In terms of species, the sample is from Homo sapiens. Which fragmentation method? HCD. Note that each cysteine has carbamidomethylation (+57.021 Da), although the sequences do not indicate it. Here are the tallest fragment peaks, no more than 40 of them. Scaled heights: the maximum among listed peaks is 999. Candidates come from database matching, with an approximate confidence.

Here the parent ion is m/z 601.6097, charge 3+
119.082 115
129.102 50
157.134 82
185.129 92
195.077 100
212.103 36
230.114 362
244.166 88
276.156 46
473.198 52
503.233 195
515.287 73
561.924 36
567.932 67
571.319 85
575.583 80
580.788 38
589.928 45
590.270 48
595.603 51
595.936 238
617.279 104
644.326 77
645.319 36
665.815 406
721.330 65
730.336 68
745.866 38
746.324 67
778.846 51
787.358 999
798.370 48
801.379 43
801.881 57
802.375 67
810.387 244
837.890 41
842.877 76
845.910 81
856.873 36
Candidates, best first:
1. TQNEPLDMKEPDEEK: near certain, 99%
Modified residues: none
Molecular formula: C74H119N19O31S
Mass error: +1.8 ppm
Share of listed intensity explained: 64%
Protein: Leucine-rich repeat flightless-interacting protein 1 (LRRFIP1, Q32MZ4)
Location: 540-554
Protein's organism: Homo sapiens
Precursor neutral mass: 1801.807 Da
Order taken from the database: T1-Q2, P5-D7, M8-K9, P11-E13, E14-K15
Explained peaks: 129.102 = y1-H2O; 212.103 = b2-H2O; 230.114 = b2; 276.156 = y2; 473.198 = b4; 503.233 = y8^2; 595.603 = prec-H2O^3; 595.936 = prec-NH3^3; 617.279 = y5; 665.815 = y11^2; 721.330 = y12-H2O^2; 730.336 = y12^2; 746.324 = y6; 778.846 = y13-NH3^2; 787.358 = y13^2; 798.370 = b7; 842.877 = y14-NH3^2